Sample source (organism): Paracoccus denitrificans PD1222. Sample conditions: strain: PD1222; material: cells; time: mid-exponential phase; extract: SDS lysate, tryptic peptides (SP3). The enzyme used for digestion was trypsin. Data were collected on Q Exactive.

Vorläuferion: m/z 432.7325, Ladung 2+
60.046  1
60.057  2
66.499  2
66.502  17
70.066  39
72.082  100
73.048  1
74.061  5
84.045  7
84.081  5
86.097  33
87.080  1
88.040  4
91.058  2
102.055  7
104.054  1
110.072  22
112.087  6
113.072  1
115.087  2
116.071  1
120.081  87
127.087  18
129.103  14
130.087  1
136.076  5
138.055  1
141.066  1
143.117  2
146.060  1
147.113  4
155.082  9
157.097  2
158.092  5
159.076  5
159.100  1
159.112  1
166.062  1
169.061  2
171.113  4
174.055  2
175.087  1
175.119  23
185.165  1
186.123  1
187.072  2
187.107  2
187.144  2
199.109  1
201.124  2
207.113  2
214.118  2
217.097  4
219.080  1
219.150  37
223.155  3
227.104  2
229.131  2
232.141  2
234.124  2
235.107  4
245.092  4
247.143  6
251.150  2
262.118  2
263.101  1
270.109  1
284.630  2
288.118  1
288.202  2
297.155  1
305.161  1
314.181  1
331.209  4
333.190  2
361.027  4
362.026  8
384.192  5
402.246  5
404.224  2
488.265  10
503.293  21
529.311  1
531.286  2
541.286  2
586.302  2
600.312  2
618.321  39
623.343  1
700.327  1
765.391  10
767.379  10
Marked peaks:
175.119	y1
232.141	y2
331.209	y3
402.246	y4
503.293	y5
618.321	y6
765.391	y7
247.143	b2
158.092	y1-NH3
314.181	y3-NH3
600.312	y6-H2O
229.131	b2-H2O
219.150	a2
129.103	int(VG-CO)
143.117	int(AV-CO)
157.097	int(VG)
171.113	int(AV)
235.107	int(FD-CO)
263.101	int(FD)
270.109	int(DTA-H2O)
288.118	int(DTA)
72.082	Imm-V
74.061	Imm-T
88.040	Imm-D
112.087	Imm-R-NH3
120.081	Imm-F
Candidate: VFDTAVGR
Posterior probability: 0.99
Mods: none
Chemical formula: C38H61N11O12
Explained intensity: 57%
Backbone bonds with an ion: 7 of 7
Protein match: Nitrilase/cyanide hydratase and apolipoprotein N-acyltransferase (Pden_2130, A1B3X8)
Location: 139-146
Organism: Paracoccus denitrificans
Precursor neutral mass: 863.450 Da
Stretches of unproven order: none
Apparently also in the isolation window: GPEGGVAM[Oxidation]LHPEHAGTR [z=4] - b2 155.082, y3 333.190, y4 404.224, y5 541.286, y7 767.379